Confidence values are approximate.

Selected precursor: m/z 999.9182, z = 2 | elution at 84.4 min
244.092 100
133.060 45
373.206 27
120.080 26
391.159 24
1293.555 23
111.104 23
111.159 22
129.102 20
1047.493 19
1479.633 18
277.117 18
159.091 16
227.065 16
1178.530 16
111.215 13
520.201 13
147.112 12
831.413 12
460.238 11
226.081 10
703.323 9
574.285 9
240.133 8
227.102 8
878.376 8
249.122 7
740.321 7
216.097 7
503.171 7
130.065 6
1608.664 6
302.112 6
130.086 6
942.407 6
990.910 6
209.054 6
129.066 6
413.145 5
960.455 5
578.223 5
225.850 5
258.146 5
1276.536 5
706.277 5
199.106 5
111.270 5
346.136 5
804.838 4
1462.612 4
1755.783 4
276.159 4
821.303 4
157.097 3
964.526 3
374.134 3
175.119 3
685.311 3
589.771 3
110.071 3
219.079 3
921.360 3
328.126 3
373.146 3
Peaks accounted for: 147.112 y1 +K, 373.206 y3 +PE, 460.238 y4 +S, 574.285 y5 +N, 703.323 y6 +E, 831.413 y7 +K, 960.455 y8 +E, 1047.493 y9 +S, 1178.530 y10 +M, 589.771 y10++, 1293.555 y11 +D, 1479.633 y12 +W, 740.321 y12++, 1608.664 y13 +E, 804.838 y13++, 878.376 y14++ +F, 942.407 y15++ +Q, 244.092 b2 +DQ, 391.159 b3 +F, 520.201 b4 +E, 706.277 b5 +W, 821.303 b6 +D, 129.102 y1-H2O, 130.086 y1-NH3, 258.146 y2-H2O, 685.311 y6-H2O, 1276.536 y11-NH3, 1462.612 y12-NH3, 226.081 b2-H2O, 227.065 b2-NH3, 373.146 b3-H2O, 374.134 b3-NH3, 503.171 b4-NH3, 216.097 a2, 990.910 precursor-H2O++, 199.106 int. PE-CO, 219.079 int. MS, 227.102 int. PE, 249.122 int. FE-CO, 277.117 int. FE, 302.112 int. WD, 578.223 int. FEWD, 120.080 imm F, 159.091 imm W
Plausible peptides:
1) DQFEWDMSEKENSPEK [0.99]
Modified residues: none; Monoisotopic mass: 1997.8313 Da; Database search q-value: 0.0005; Organism: Homo sapiens; Neutral mass: 1997.822 Da; Specificity: one end was not made by the enzyme

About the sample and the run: organism=Homo sapiens. Recorded for this sample: strain: Expi293F; material: purified recombinant PBAF complex bound to acetylated nucleosome; treatment: DSS cross-linking with ADP-BeF3. Cleavage enzyme: trypsin. Instrument used: Q Exactive. Fragmentation used: HCD.